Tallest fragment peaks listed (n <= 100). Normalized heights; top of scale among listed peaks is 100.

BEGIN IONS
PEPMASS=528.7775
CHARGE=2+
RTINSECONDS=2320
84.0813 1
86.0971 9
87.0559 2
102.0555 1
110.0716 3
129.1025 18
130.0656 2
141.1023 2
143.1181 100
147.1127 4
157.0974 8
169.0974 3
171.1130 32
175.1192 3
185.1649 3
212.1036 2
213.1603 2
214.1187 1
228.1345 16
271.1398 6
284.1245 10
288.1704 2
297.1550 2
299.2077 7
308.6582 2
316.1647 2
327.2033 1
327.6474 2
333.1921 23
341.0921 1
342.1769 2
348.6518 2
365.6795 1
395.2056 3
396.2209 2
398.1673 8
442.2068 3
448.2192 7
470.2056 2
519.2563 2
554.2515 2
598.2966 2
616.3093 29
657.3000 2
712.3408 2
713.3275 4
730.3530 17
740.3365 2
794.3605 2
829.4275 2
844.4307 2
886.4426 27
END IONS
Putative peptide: AVGVNPADWK (99%)
Modifications: none; Elemental formula: C48H73N13O14; Monoisotopic mass: 1055.5400 Da; Error: +0.4 ppm; Backbone bonds with an ion: 8 of 9; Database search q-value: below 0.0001; Source protein: Zinc-binding NADP-dependent dehydrogenase (FRAAL4847, Q0RGA1); Taxon: Frankia alni; Order not fixed by the main ion series: A1-V2
Interpreted peaks: a2 = 143.1181; b2 = 171.1130; y5 = 616.3093; y8 = 886.4426; y2 = 333.1921; y1-H2O = 129.1025; y6 = 730.3530; b3 = 228.1345; int(PAD) = 284.1245; int(NPAD) = 398.1673; int(VG) = 157.0974; a4 = 299.2077; y3 = 448.2192; int(GVN) = 271.1398; y1 = 147.1127; y6-NH3 = 713.3275; int(PA) = 169.0974; y7 = 829.4275; imm. N = 87.0559; int(PADW) = 470.2056; y2-NH3 = 316.1647; y4 = 519.2563; int(NP) = 212.1036; y6-H2O = 712.3408; int(PA-CO) = 141.1023; y5-H2O = 598.2966; y5++ = 308.6582; imm. K-NH3 = 84.0813; b4 = 327.2033; y6++ = 365.6795; int(VN) = 214.1187

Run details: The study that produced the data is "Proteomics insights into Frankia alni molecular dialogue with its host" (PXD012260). Biological source: Frankia alni ACN14a. Sample conditions: strain: ACN14a. The protease here was trypsin. Instrument | Q Exactive.